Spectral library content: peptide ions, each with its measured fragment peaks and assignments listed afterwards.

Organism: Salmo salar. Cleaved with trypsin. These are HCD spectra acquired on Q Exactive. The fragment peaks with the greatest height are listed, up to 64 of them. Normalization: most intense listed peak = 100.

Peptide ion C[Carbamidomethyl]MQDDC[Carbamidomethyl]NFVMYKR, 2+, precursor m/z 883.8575
(129.102 13)
(133.043 14) = a1
(135.858 5)
(136.076 6) = imm Y
(139.759 4)
(164.279 5)
(173.074 6)
(175.119 49) = y1
(178.053 14)
(196.370 5)
(199.053 8)
(214.384 5)
(216.080 100)
(238.427 6)
(249.003 6)
(253.396 6)
(256.339 6)
(264.084 37) = a2
(292.078 31) = b2
(303.214 10) = y2
(359.122 7) = int QDD
(420.135 16) = b3
(422.517 7)
(466.277 14) = y3
(535.170 11) = b4
(597.317 45) = y4
(696.388 16) = y5
(697.403 8)
(729.803 9) = y11-NH3 2+
(763.226 10)
(843.459 28) = y6
(957.501 27) = y7
(1110.398 8)
(1117.530 49) = y8
(1232.552 34) = y9
(1347.601 53) = y10
(1348.578 38)
(1458.637 13) = y11-NH3
(1475.642 35) = y11
(1476.668 16)
(1692.960 9)
Match confidence: 99%